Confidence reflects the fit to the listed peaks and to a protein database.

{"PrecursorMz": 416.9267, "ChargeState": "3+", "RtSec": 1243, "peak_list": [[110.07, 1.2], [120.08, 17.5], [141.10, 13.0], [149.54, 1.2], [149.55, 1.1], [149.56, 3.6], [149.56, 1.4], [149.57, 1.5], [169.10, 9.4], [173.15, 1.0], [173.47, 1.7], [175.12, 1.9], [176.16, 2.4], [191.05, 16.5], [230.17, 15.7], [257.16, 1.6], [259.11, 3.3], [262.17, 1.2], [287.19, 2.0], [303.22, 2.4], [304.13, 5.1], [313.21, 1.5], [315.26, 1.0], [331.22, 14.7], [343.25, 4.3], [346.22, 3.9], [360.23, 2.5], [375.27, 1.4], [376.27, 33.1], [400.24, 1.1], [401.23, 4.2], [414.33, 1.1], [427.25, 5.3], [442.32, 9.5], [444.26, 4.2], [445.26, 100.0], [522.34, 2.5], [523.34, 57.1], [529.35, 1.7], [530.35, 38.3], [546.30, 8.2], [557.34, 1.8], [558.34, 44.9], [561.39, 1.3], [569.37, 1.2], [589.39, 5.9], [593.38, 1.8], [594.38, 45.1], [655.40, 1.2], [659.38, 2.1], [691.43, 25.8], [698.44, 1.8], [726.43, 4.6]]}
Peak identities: 120.08 imm F, 141.10 PA-CO internal, 169.10 PA internal, 230.17 whole tag, 262.17 y2++, 303.22 a1, 331.22 b1, 346.22 y4++, 376.27 y1, 427.25 b2-H2O, 445.26 b2, 523.34 y2, 530.35 a3, 558.34 b3, 594.38 y3, 655.40 b4, 691.43 y4, 698.44 a5, 726.43 b5
Proposed sequence: [TMT6plex]-TNIPAFK[TMT6plex]
Match confidence: 99%
Close rivals: nothing close
Mods: a TMT 6/10/11-plex tag on the N-terminus and a TMT 6/10/11-plex tag on K7
Formula: C53[13C]8H99N11[15N]2O14
Calculated mass: 1247.7644 Da
Mass error: -4.9 ppm
Source protein: Sorting nexin-3 (CTHT_0011560, G0S0X3)
Precursor neutral mass: 1247.758 Da
Order taken from the database: none

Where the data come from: The sample was taken from Thermochaetoides thermophila. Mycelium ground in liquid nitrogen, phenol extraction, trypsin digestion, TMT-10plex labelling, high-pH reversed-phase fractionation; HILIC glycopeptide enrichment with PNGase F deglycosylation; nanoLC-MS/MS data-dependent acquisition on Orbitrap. Conditions of this sample: strain: CGMCC 3.17990; material: mycelium; medium: CCM medium; time: 3 days growth; temperature: 30, 50 and 55 °C mixed in one TMT set; fraction: 5. The peptides result from digestion with trypsin. The measurements used Q Exactive Plus as the mass spectrometer and HCD for fragmentation.